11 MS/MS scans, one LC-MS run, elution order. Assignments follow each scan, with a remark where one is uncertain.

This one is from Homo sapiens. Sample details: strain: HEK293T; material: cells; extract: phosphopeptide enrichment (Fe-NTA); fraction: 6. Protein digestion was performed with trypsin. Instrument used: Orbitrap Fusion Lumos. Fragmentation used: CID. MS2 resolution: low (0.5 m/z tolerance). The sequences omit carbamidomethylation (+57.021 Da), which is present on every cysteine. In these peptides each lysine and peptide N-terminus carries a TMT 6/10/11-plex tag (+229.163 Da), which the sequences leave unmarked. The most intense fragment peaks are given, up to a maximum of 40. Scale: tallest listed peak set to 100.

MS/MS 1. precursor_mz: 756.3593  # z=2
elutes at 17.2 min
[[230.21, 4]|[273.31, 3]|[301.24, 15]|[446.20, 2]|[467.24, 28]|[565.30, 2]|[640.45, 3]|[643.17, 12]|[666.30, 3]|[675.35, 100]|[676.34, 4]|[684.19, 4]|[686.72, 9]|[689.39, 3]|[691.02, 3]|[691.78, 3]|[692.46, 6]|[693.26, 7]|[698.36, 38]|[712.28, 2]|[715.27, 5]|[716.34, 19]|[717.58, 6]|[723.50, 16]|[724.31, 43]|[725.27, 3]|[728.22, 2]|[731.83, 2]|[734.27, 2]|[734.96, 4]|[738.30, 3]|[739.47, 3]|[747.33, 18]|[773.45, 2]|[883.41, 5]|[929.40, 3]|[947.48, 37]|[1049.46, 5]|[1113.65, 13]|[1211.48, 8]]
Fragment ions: 446.20: y4, 947.48: y9, 1211.48: y11, 301.24: b1, 565.30: b3, 689.39: y6-NH3, 929.40: y9-H2O, 1113.65: y11-H3PO4, 467.24: b3-H3PO4, 273.31: a1, 747.33: parent-H2O++
Ranked matches:
1. APS(ph)PSGLM(ox)SPSR: 90%
Chemical formula: C57[13C]4H104N16[15N]O23PS
Protein: Calmodulin-regulated spectrin-associated protein 3 (CAMSAP3, Q9P1Y5)
Residues the ladder does not order: P2-S3, P4-M8, S9-R12

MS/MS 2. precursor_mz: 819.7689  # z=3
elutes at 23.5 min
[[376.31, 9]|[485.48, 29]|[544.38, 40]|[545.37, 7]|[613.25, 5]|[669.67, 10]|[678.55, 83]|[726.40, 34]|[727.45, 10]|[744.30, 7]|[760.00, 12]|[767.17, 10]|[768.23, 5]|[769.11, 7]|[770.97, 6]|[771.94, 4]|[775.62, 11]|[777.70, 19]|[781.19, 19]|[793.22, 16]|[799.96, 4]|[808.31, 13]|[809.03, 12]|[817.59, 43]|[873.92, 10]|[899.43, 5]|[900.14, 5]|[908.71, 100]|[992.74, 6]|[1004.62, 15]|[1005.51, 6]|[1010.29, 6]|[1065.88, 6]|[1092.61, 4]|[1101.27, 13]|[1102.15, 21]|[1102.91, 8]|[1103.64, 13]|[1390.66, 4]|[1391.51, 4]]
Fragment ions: 376.31: y1, 544.38: y3, 1391.51: y10, 485.48: b4++, 678.55: b8++, 760.00: b9++, 817.59: b10++, 873.92: b11++, 613.25: y4-H3PO4, 726.40: y5-H3PO4, 1004.62: y7-H3PO4, 1390.66: y11-H3PO4, 669.67: b8-H2O++, 908.71: b12-H3PO4++, 992.74: b14-H3PO4++, 545.37: y3 M+1, 727.45: y5-H3PO4 M+1, 1005.51: y7-H3PO4 M+1
Ranked matches:
1. KRPEPSSDYDLS(ph)PAK: 99%
Chemical formula: C97[13C]12H177N23[15N]3O35P
Protein: BCL-6 corepressor (BCOR, Q6W2J9)
Residues the ladder does not order: K1-E4, S6-D8, P13-A14

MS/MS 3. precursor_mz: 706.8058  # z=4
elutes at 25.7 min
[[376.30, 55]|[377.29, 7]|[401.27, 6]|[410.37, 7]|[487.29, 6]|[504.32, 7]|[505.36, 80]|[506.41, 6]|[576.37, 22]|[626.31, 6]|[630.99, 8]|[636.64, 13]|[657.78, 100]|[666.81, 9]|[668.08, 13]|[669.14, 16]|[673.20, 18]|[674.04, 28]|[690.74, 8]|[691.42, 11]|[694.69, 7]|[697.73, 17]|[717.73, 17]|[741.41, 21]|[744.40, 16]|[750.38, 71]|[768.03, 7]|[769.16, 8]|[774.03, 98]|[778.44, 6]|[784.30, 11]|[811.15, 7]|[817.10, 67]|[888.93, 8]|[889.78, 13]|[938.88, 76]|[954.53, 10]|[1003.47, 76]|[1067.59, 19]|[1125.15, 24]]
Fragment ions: 376.30: y1, 505.36: y2, 576.37: y3, 691.42: y4, 410.37: y5++, 744.40: y11++, 669.14: b10++, 938.88: b15++, 1067.59: b17++, 1125.15: b18++, 487.29: y2-H2O, 954.53: b16-H3PO4++, 889.78: b14++ or b15-H3PO4++, 1003.47: b16++ or b8-H3PO4, 377.29: y1 M+1, 506.41: y2 M+1
Ranked matches:
1. S(ph)PMSTNSSVHTGS(ph)DVEQDAEK: 20%
2. SPMS(ph)TNSSVHTGS(ph)DVEQDAEK: 10%
3. SPMSTNSS(ph)VHTGS(ph)DVEQDAEK: 10%
4. SPMSTNS(ph)SVHTGS(ph)DVEQDAEK: 5%
Same sequence; the site is what is uncertain.

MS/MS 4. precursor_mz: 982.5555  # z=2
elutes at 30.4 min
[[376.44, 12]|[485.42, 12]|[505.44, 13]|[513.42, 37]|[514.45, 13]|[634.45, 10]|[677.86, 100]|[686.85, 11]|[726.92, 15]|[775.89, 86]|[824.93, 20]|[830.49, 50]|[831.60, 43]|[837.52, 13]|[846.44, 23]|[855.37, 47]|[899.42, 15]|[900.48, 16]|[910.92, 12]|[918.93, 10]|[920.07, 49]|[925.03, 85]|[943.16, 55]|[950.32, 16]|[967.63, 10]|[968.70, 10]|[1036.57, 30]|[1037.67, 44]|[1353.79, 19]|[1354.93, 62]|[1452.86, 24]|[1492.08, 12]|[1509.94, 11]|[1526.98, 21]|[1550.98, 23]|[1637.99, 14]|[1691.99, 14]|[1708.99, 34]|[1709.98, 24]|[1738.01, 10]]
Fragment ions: 376.44: y1, 505.44: y2, 634.45: y3, 830.49: y5, 1354.93: y7, 1550.98: y9, 824.93: y10++, 513.42: b3, 967.63: b5, 899.42: y6-H3PO4, 1353.79: y8-H3PO4, 1452.86: y9-H3PO4, 1036.57: b6-H3PO4, 485.42: a3, 677.86: y7++ or y8-H3PO4++, 775.89: y9++ or y10-H3PO4++, 514.45: b3 M+1
Ranked matches:
1. SPVPKS(ph)PVEEK: 99%
Chemical formula: C77[13C]12H150N16[15N]3O27P
Protein: Neurofilament medium polypeptide (NEFM, P07197)
Residues the ladder does not order: P7-V8

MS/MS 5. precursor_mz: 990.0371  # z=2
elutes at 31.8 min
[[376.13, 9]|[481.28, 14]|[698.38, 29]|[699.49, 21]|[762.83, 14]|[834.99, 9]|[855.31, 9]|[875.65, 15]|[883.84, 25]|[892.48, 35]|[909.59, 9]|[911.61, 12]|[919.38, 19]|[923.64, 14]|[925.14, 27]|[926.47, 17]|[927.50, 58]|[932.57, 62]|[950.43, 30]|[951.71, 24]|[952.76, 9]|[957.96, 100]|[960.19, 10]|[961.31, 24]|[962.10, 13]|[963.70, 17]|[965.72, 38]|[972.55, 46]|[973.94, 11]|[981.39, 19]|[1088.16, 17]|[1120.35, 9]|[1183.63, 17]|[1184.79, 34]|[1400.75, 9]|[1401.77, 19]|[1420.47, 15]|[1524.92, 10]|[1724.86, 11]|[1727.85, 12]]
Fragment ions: 376.13: y1, 1183.63: y8, 698.38: b6-H3PO4, 951.71: b8-H3PO4, 952.76: b8-H3PO4 M+1
Ranked matches:
1. SIGAAS(ph)PRPQSLEK: 50%
2. S(ph)IGAASPRPQSLEK: 5%
Same sequence; the site is what is uncertain.

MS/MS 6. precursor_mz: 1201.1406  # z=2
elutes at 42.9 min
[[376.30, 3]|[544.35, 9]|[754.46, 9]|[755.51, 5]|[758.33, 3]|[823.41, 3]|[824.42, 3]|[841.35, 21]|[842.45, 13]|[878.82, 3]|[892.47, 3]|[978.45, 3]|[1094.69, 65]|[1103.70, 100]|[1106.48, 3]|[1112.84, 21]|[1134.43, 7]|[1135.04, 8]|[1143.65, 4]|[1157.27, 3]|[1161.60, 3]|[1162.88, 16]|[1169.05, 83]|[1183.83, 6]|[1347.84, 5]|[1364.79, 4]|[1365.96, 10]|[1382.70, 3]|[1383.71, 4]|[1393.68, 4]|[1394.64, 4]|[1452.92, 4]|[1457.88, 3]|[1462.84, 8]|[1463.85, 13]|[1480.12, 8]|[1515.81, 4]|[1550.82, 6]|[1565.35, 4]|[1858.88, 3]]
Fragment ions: 376.30: y1, 544.35: y3, 754.46: y5, 1365.96: y8, 1462.84: y9, 758.33: b5, 1393.68: b8, 823.41: y6-H3PO4, 1347.84: y8-H2O, 1364.79: y9-H3PO4, 841.35: b6-H3PO4, 1382.70: b9-H3PO4, 1463.85: b9-NH3, 755.51: y5 M+1, 842.45: b6-H3PO4 M+1, 1394.64: b8 M+1
Ranked matches:
1. TLNAET(ph)PKSS(ph)PLPAK: 95%
Chemical formula: C92[13C]12H178N21[15N]3O35P2
Protein: 7SK snRNA methylphosphate capping enzyme (MEPCE, Q7L2J0)
Residues the ladder does not order: T1-E5, S9-S10, P11-L12, P13-A14

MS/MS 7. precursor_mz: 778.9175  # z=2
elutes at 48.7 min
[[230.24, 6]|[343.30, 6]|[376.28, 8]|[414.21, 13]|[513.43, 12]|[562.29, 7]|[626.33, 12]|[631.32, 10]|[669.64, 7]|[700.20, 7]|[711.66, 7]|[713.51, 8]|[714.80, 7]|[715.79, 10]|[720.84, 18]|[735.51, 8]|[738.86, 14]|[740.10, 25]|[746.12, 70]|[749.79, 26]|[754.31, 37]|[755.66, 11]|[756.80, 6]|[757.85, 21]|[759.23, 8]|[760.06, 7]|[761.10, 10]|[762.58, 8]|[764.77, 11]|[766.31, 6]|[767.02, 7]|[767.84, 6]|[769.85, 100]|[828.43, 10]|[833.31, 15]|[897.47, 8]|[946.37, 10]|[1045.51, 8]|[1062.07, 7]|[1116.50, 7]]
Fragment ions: 376.28: y1, 562.29: y3, 343.30: b1, 414.21: b2, 513.43: b3, 626.33: b4, 713.51: b5, 828.43: b6, 631.32: y4-H3PO4, 746.12: y5-H3PO4, 833.31: y6-H3PO4, 946.37: y7-H3PO4, 1045.51: y8-H3PO4, 1116.50: y9-H3PO4, 897.47: b7-H3PO4, 769.85: parent-H2O++
Ranked matches:
1. LAVISDS(ph)GEK: 98%
Chemical formula: C59[13C]8H116N13[15N]2O24P
Protein: Histone-lysine N-methyltransferase 2A (KMT2A, Q03164)
Residues the ladder does not order: G8-E9

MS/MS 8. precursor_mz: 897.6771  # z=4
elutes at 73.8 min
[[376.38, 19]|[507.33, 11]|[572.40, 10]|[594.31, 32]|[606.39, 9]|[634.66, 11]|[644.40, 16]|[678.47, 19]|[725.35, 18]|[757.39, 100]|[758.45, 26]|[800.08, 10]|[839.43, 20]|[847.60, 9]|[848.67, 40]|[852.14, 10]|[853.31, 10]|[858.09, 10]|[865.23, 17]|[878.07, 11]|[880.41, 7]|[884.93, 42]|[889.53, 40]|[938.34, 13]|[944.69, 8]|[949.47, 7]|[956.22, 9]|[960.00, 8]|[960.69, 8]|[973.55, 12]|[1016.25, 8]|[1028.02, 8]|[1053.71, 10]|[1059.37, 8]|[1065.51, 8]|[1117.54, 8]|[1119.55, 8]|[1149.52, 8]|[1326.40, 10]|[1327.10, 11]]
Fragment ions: 376.38: y1, 507.33: y2, 594.31: y3, 725.35: y4, 853.31: y5, 606.39: y9++, 678.47: y11++, 889.53: y15++, 1016.25: y17++, 644.40: b4, 757.39: b5, 880.41: y15-H2O++, 758.45: b5 M+1
Ranked matches:
1. DSLVLPPTQSSSDSS(ph)PPEVSGPSSSQMSMK: 45%
2. DSLVLPPTQSSSDS(ph)SPPEVSGPSSSQMSMK: 10%
3. DSLVLPPTQSSS(ph)DSSPPEVSGPSSSQMSMK: 10%
4. DSLVLPPTQS(ph)SSDSSPPEVSGPSSSQMSMK: 5%
Same sequence; the site is what is uncertain.

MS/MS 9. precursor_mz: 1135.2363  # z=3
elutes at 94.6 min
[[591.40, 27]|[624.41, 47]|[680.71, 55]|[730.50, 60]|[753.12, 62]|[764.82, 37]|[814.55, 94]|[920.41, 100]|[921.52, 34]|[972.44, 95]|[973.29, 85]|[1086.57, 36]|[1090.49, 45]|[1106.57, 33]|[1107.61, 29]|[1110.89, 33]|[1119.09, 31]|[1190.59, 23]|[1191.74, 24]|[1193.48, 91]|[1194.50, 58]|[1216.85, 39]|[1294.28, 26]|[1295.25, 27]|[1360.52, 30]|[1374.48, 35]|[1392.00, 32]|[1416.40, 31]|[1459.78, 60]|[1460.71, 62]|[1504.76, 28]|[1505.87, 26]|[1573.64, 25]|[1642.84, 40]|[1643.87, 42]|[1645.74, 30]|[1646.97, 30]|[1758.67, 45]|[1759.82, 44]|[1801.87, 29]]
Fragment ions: 591.40: y3, 920.41: y6, 1106.57: y8, 1193.48: y9, 1504.76: y12, 753.12: y12++, 1758.67: y14, 1216.85: y21++, 972.44: b8, 1190.59: b10, 1360.52: b12, 1459.78: b13, 1645.74: b15, 1573.64: y13-H3PO4, 764.82: b14-H2O++, 814.55: b15-H2O++, 1801.87: b17-H3PO4, 921.52: y6 M+1, 1194.50: y9 M+1, 1505.87: y12 M+1, 1759.82: y14 M+1
Ranked matches:
1. TPGESSAISMGIVSVSS(ph)PDVSSVSELTNK: 50%
2. TPGESSAISMGIVS(ph)VSSPDVSSVSELTNK: 20%
3. TPGESSAISMGIVSVS(ph)SPDVSSVSELTNK: 15%
Same sequence; the site is what is uncertain.
Protein: E3 ubiquitin-protein ligase HECTD1 (HECTD1, Q9ULT8)

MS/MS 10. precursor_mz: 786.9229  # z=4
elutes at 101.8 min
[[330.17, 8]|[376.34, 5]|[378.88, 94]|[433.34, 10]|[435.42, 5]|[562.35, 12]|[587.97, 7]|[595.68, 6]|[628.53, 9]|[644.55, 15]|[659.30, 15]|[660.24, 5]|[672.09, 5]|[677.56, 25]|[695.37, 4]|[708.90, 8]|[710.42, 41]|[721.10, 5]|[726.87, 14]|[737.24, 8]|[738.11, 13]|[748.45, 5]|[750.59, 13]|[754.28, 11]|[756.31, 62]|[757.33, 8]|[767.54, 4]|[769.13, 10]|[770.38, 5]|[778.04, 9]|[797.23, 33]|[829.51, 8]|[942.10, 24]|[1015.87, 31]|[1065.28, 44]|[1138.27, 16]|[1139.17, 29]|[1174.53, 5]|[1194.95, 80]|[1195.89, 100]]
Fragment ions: 376.34: y1, 433.34: y2, 562.35: y3, 659.30: y4, 330.17: y4++, 756.31: y5, 378.88: y5++, 435.42: y6++, 1195.89: y16++, 750.59: b9++, 942.10: b12++, 1065.28: b14++, 1015.87: b13++ or b14-H3PO4++, 1194.95: b16++ or b17-H3PO4++, 660.24: y4 M+1, 757.33: y5 M+1
Ranked matches:
1. GEILLEEEKS(ph)TDFVFIPPEGK: 60%
2. GEILLEEEKST(ph)DFVFIPPEGK: 40%
Same sequence; the site is what is uncertain.
Protein: Telomere-associated protein RIF1 (RIF1, Q5UIP0)

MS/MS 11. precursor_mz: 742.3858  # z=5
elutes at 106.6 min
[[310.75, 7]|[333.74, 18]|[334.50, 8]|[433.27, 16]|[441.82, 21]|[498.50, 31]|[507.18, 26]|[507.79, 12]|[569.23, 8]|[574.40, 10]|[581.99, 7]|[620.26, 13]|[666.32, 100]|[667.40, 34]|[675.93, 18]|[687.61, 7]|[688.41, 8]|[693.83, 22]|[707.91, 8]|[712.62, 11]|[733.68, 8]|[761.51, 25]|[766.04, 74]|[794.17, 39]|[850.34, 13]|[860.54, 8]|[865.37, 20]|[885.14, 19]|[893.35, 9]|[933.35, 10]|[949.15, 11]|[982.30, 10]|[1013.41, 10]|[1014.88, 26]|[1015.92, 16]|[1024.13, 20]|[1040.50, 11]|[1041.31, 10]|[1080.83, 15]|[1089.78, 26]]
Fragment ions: 569.23: y5, 666.32: y6, 333.74: y6++, 893.35: y8, 581.99: y11++, 766.04: y15++, 1013.41: b7, 794.17: b12++, 1089.78: b17++, 885.14: b14-H3PO4++, 1024.13: b16-H2O++, 1040.50: b17-H3PO4++, 1080.83: b17-H2O++, 507.18: a3 or b7++, 667.40: y6 M+1
Ranked matches:
1. HAPTYTIPLS(ph)PVLS(ph)PTLPAEAPTAQVPPSLPR: 70%
2. HAPT(ph)YTIPLSPVLS(ph)PTLPAEAPTAQVPPSLPR: 5%
Same sequence; the site is what is uncertain.